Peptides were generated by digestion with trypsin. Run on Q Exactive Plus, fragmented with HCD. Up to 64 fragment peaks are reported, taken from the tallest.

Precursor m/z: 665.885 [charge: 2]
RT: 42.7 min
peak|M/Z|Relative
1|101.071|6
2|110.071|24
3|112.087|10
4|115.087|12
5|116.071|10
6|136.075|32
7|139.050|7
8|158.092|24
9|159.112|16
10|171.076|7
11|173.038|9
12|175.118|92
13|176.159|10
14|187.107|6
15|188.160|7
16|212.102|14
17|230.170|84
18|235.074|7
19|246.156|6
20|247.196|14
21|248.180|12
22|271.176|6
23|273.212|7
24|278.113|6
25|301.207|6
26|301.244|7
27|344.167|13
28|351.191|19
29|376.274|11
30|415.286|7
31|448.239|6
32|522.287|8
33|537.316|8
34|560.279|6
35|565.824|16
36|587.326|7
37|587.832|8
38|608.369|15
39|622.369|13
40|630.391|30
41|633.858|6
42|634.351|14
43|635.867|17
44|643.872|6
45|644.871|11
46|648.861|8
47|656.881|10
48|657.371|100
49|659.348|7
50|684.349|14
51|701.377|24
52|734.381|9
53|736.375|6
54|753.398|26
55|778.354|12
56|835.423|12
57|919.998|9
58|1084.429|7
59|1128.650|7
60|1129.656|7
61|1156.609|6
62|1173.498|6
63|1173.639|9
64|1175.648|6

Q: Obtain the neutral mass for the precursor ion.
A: 1329.755 Da, from (m/z − 1.00728) × 2.

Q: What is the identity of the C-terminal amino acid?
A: Arginine (R)

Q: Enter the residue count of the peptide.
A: Peptide length = 9 residues.

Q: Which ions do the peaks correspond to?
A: 657.371: prec-NH3++, 175.118: y1+, 230.170: cleaved tag, 630.391: y5+, 701.377: b4+, 158.092: y1-NH3+, 351.191: b4++, 684.349: b4-NH3+, 112.087: imm(R-NH3), 656.881: prec-H2O++, 522.287: b7++, 273.212: a1+, 101.071: imm(Q), 271.176: y2-NH3+, 301.207: b1+

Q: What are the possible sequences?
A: [+229.1629]-AREDITQLR, good, 95%

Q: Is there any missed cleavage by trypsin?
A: 1 left uncut: after R2.

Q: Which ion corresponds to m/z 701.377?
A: The peak at m/z 701.377 is b4+: the first 4 residues (ARED), charge 1+.

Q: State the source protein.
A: Caspase-8 (Casp8, O89110), residues 249 to 257.

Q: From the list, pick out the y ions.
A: y1 and y5.